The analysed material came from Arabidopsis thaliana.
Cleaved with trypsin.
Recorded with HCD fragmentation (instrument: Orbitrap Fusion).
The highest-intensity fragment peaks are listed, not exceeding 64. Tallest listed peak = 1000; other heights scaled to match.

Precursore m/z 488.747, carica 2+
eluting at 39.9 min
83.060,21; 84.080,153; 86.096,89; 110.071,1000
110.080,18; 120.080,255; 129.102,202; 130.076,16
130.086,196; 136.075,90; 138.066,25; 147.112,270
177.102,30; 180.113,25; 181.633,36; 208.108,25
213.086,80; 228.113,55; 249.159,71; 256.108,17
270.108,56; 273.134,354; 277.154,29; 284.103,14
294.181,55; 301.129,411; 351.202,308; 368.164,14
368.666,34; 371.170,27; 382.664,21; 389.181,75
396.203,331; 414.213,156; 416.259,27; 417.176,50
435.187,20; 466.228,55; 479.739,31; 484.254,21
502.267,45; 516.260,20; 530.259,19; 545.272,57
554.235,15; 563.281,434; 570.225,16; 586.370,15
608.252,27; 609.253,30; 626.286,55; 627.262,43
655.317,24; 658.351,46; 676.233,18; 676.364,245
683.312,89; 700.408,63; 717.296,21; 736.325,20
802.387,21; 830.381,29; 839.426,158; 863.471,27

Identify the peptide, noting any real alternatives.
1. HYLPN(deam)GFK [near certain]

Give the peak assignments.
- 110.071: Imm-H
- 563.281: y5
- 301.129: b2
- 273.134: a2
- 396.203: b3-H2O
- 351.202: y3
- 147.112: y1
- 120.080: Imm-F
- 676.364: y6
- 129.102: y1-H2O
- 130.086: y1-NH3
- 839.426: y7
- 414.213: b3
- 84.080: Imm-K-NH3
- 136.075: Imm-Y
- 86.096: Imm-L/I
- 683.312: b6
- 213.086: int. PN(deam)
- 270.108: int. PN(deam)G
- 466.228: y4
- 294.181: y2
- 626.286: b5
- 417.176: int. PN(deam)GF
- 479.739: prec-H2O²⁺
- 277.154: y2-NH3
- 830.381: b7
- 655.317: a6
- 802.387: a7

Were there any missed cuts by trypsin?
Zero missed sites.